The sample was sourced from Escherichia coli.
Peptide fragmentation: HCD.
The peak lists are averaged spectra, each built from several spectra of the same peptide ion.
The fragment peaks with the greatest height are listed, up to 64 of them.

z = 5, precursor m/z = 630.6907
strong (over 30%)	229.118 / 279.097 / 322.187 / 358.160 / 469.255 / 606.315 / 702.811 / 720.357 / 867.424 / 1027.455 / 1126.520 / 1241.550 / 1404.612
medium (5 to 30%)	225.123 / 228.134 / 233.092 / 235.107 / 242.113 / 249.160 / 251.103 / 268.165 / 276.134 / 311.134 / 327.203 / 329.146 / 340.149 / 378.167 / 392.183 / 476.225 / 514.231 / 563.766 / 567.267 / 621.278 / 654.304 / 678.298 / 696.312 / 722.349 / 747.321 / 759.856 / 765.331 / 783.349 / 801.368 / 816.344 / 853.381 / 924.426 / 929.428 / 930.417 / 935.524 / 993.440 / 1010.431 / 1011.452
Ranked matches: {"DLELGGHMASFQSSATIYDVC[Carbamidomethyl]FNHFFR": "firm"}
PTMs: carbamidomethylation on C21
Chemical formula: C141H201N37O42S2
Calculated monoisotopic mass: 3148.4171 Da
Protein match: Pyruvate dehydrogenase E1 component (aceE, P0AFG8)
Residues: 101-127
Species: Escherichia coli
Assigned peaks: 229.118: b_2; 1027.455: y_7; 702.811: y_10++; 358.160: b_3; 867.424: y_6; 1404.612: y_10; 1241.550: y_9; 469.255: y_3; 720.357: y_5; 606.315: y_4; 279.097: internal-YD; 1126.520: y_8; 322.187: y_2; 563.766: y_8++; 621.278: y_9++; 514.231: y_7++; 1011.452: b_10; 678.298: b_13-H2O++; 924.426: b_9; 276.134: internal-FQ; 993.440: b_10-H2O; 392.183: internal-IYD; 251.103: internal-YD-CO; 1010.431: y_7-NH3; 801.368: y_12-NH3++; 722.349: b_7; 378.167: internal-YDV; 235.107: internal-SF; 853.381: b_8; 340.149: b_3-H2O; 228.134: internal-LGG